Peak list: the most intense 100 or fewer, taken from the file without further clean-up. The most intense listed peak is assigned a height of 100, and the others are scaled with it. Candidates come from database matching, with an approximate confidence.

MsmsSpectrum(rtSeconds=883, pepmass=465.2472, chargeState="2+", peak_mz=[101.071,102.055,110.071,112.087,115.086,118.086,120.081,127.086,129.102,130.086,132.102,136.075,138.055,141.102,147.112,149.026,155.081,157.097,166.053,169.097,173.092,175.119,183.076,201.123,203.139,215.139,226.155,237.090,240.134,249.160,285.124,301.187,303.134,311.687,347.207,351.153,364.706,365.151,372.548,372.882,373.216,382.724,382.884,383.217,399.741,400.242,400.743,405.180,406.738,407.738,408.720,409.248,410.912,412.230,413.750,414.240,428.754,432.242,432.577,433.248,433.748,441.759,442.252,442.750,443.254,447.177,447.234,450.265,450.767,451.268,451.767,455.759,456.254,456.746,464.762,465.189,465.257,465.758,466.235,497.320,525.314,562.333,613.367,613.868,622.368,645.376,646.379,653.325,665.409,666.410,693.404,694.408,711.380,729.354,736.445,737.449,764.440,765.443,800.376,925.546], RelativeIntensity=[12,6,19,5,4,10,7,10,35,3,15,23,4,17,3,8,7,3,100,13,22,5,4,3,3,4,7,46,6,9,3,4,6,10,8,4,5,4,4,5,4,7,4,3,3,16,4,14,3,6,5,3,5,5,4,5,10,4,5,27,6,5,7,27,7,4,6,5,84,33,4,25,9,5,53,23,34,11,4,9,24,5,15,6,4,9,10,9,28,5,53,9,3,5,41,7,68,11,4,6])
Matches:
#1 APRSLPAAM(+15.99) (confidence 0.99)
Chemical formula: C39H68N12O12S
Calculated monoisotopic mass: 928.4800 Da
Error: -0.2 ppm
Share of listed intensity explained: 43%
Bonds covered: 6 of 8
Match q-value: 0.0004
Protein: Protein Bop (RTL10, Q7L3V2)
Residues: 230-238
Neutral mass: 928.480 Da
Peak identities: 166.053 y1 | 764.440 b8 | 693.404 b7 | 237.090 y2 | 736.445 a8 | 665.409 a7 | 433.248 precursor-CH4SO 2+ | 525.314 b5 | 173.092 y2-CH4SO | 141.102 a2 | 405.180 y4 | 169.097 b2 | 765.443 b8 isotope | 311.687 b6 2+ | 497.320 a5 | 694.408 b7 isotope | 347.207 b7 2+ | 382.724 b8 2+ | 737.449 a8 isotope | 102.055 y1-CH4SO | 240.134 PAA internal | 433.748 precursor-CH4SO 2+ isotope | 412.230 b4 | 666.410 a7 isotope | 112.087 immonium R-NH3 | 622.368 b6

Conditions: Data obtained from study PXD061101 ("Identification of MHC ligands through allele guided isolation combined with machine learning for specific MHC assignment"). The sample is from Homo sapiens. Recorded for this sample: strain: LP-1; material: cell line MHC class I immunopeptides; extract: 20% acetonitrile C18 elution. Keep in mind that nobody digested this sample with a protease before measuring it. Data were collected with HCD fragmentation on Q Exactive.